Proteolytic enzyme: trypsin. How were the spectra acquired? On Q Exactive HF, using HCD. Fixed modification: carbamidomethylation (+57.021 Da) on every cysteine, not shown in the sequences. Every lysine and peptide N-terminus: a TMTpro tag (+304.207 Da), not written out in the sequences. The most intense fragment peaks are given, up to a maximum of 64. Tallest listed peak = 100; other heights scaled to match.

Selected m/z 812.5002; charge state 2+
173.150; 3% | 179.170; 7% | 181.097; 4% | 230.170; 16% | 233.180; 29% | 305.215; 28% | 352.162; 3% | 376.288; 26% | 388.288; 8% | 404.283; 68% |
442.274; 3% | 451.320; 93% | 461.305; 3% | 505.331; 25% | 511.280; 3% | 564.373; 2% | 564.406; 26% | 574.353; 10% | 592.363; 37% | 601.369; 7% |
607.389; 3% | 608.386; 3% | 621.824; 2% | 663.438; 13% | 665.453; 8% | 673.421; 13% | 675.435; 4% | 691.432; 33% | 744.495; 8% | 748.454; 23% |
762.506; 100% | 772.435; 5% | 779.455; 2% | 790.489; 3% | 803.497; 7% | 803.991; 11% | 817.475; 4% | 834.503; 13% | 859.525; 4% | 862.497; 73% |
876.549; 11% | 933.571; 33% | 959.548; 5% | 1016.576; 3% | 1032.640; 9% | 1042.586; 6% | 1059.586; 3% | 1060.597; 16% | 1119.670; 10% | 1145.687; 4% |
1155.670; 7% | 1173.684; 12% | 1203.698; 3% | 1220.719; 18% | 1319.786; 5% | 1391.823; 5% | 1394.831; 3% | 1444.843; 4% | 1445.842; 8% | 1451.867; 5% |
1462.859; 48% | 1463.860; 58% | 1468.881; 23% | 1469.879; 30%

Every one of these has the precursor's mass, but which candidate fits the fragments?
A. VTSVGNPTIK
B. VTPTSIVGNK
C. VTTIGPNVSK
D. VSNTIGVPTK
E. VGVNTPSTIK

Final answer: A, VTSVGNPTIK. Matches (b and y ions) = 18 for A, 6 for B, 6 for C, 4 for D and 9 for E.

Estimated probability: 0.99
Peak labels: [(451.32, "y1"), (564.41, "y2"), (665.45, "y3"), (762.51, "y4"), (876.55, "y5"), (933.57, "y6"), (1032.64, "y7"), (1119.67, "y8"), (1220.72, "y9"), (404.28, "b1"), (505.33, "b2"), (592.36, "b3"), (691.43, "b4"), (748.45, "b5"), (862.50, "b6"), (959.55, "b7"), (1060.60, "b8"), (1173.68, "b9"), (744.50, "y4-H2O"), (859.53, "y5-NH3"), (1203.70, "y9-NH3"), (574.35, "b3-H2O"), (673.42, "b4-H2O"), (1042.59, "b8-H2O"), (1155.67, "b9-H2O"), (376.29, "a1"), (564.37, "a3"), (663.44, "a4"), (834.50, "a6"), (1145.69, "a9"), (803.50, "precursor-H2O^2+"), (803.99, "precursor-NH3^2+"), (305.22, "intact tag")]